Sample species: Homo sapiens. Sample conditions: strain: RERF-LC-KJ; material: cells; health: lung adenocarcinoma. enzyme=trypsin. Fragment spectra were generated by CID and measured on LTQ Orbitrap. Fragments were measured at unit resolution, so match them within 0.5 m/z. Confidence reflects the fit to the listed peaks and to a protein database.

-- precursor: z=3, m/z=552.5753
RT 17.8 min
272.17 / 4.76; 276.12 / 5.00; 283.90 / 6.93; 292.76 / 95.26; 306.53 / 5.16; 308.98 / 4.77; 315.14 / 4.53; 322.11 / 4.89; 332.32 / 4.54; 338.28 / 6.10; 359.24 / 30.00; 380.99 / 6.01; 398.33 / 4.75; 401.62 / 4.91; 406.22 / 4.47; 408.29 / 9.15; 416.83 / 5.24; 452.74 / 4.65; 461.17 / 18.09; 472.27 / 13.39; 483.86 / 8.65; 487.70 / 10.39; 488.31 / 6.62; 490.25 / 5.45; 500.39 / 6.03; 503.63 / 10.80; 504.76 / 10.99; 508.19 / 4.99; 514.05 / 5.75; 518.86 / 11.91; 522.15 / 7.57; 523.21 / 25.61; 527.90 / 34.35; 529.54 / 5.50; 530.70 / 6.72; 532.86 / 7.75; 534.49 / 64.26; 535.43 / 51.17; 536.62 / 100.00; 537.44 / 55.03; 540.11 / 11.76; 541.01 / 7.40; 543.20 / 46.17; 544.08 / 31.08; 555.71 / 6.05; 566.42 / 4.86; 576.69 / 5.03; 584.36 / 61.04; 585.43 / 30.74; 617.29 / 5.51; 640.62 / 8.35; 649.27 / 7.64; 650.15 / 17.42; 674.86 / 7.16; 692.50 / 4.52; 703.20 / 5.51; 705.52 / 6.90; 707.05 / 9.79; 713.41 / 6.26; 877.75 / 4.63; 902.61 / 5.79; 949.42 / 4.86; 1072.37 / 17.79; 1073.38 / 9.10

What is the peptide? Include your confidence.
LM[Oxidation]HGDEDEEPQSPR
Match confidence: 0.98

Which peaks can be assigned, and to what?
mz,ion
272.17,y(2)
359.24,y(3)
584.36,y(5)
292.76,y(5)++
713.41,y(6)
398.33,b(3)
472.27,b(8)++
1072.37,b(9)
536.62,b(9)++
649.27,b(11)++
566.42,y(5)-H2O
527.90,b(9)-H2O++
640.62,b(11)-H2O++ or b(11)-NH3++
1073.38,b(9) isotope

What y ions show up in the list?
y2, y3, y5 and y6.

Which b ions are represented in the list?
b3, b8, b9 and b11.

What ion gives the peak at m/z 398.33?
That peak, m/z 398.33, is b(3): the first 3 residues (LMH), charge 1+.